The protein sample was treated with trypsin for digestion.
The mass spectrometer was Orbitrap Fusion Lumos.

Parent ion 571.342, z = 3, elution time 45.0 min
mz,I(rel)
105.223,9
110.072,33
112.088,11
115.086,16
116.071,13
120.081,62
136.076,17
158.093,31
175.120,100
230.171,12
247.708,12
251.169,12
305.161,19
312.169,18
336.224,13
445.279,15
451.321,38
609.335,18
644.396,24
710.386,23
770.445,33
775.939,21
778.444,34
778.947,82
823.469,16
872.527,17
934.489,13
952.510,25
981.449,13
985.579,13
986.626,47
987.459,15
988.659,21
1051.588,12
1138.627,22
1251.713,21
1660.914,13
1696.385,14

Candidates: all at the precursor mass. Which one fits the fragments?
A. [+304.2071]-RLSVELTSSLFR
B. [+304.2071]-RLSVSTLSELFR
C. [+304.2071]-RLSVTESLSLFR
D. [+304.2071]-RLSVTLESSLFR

A, i.e. [+304.2071]-RLSVELTSSLFR.

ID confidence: almost certain, 99%
Fragment assignments:
- immonium R-NH3, 112.088
- immonium F, 120.081
- y1-NH3, 158.093
- y1, 175.120
- y2-NH3, 305.161
- b5++, 445.279
- y5, 609.335
- b3-NH3, 644.396
- y6, 710.386
- y7, 823.469
- b5-NH3, 872.527
- y8-H2O, 934.489
- y8, 952.510
- y9, 1051.588
- y10, 1138.627
- y11, 1251.713